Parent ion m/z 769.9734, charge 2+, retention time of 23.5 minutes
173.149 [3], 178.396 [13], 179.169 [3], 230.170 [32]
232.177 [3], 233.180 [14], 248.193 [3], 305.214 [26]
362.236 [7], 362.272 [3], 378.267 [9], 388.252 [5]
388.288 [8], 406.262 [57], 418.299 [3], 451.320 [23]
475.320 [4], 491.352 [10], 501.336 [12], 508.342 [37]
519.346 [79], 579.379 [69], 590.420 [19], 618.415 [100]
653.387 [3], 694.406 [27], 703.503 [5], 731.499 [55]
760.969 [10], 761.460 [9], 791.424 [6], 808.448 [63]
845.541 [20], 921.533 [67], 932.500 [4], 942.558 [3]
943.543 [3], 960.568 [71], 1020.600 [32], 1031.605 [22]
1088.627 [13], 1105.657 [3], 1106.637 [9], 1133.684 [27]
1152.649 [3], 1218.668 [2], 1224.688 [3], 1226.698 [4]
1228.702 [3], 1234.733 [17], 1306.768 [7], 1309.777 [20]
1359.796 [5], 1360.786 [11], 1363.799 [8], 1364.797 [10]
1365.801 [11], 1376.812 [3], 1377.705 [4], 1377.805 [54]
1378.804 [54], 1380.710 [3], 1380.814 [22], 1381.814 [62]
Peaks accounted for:
m/z 618.415: b3
m/z 519.346: b2
m/z 960.568: b6
m/z 579.379: y3
m/z 921.533: y6
m/z 808.448: y5
m/z 406.262: b1
m/z 731.499: b4
m/z 508.342: y2
m/z 1020.600: y7
m/z 694.406: y4
m/z 1133.684: y8
m/z 305.214: cleaved tag
m/z 451.320: y1
m/z 1031.605: b7
m/z 845.541: b5
m/z 590.420: a3
m/z 1088.627: b8
m/z 501.336: b2-H2O
m/z 491.352: a2
m/z 760.969: prec-H2O 2+
m/z 761.460: prec-NH3 2+
m/z 378.267: a1
m/z 791.424: y5-NH3
m/z 703.503: a4
m/z 943.543: b6-NH3
m/z 942.558: b6-H2O
Proposed sequence: [+304.2071]-TLVINDAGK[+304.2071]
Estimated confidence: 99%
From protein: Large ribosomal subunit protein eL38 (RPL38, P49167)
Organism: Saccharomyces cerevisiae
Neutral mass: 1537.932 Da
Termini: one end was not made by the enzyme
Order taken from the database: none

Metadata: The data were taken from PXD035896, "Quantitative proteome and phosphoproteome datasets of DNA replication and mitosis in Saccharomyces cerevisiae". The sample material stems from Saccharomyces cerevisiae. The sample: strain: W303; material: cells; genotype: wild type; medium: YEPD (yeast extract, peptone, glucose); method: TMT isobaric labelling. The protease used was trypsin. Which fragmentation method? HCD.